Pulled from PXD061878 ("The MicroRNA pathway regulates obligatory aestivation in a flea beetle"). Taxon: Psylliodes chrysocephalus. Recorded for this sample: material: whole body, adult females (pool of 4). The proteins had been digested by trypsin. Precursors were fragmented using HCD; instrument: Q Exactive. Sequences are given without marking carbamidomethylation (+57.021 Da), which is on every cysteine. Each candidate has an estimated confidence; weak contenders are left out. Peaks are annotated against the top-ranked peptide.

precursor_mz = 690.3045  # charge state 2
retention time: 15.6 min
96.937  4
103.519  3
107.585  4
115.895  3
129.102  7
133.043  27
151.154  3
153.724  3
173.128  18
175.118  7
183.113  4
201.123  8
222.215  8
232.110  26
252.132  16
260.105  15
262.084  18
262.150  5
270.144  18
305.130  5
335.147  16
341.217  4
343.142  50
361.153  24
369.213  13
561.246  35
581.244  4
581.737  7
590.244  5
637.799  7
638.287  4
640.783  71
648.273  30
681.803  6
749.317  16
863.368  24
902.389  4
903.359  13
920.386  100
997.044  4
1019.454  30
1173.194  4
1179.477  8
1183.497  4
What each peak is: 133.04 (imm(C(cam))), 173.13 (a2+), 175.12 (y1+), 183.11 (b2-H2O+), 201.12 (b2+), 232.11 (int. CV-CO), 260.11 (int. CV), 262.08 (int. TC), 335.15 (y2+), 343.14 (b3-H2O+), 361.15 (b3+), 561.25 (y4+), 581.24 (y10-H2O++), 581.74 (y10-NH3++), 590.24 (y10++), 640.78 (y11++), 648.27 (y5+), 681.80 (precursor-NH3++), 749.32 (y6+), 863.37 (y7+), 902.39 (y8-H2O+), 903.36 (y8-NH3+), 920.39 (y8+), 1019.45 (y9+), 1179.48 (y10+)
Hits:
1. VTCVGNTSPECR | firm, 99%
PTMs: only the fixed ones
Chemical formula: C53H90N18O21S2
Calculated mass: 1378.5969 Da
Matched intensity: 83%
Backbone bonds with an ion: 10 of 11
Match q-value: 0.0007
From protein: Uncharacterized protein (PSYICH_LOCUS5812, A0A9P0CUI4)
Taxon: Psylliodes chrysocephalus
Stretches of unproven order: P9-E10